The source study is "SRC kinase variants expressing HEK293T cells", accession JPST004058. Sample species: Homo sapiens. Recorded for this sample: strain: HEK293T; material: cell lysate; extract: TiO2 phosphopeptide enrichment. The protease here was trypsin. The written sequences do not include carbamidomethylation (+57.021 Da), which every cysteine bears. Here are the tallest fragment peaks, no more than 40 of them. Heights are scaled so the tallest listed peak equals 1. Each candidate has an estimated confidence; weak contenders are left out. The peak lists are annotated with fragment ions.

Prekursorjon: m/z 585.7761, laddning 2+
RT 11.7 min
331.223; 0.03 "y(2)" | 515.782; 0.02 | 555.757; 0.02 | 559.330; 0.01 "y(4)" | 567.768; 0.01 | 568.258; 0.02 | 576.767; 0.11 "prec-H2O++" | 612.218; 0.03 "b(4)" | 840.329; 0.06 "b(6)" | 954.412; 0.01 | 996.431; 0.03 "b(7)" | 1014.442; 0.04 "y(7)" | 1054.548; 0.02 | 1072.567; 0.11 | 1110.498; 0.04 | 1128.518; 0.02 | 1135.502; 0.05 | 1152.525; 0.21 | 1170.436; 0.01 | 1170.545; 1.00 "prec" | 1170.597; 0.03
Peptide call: RPY[Phospho]DLDRR - 0.99
Precursor mass error: +2.9 ppm
Explained intensity: 69%
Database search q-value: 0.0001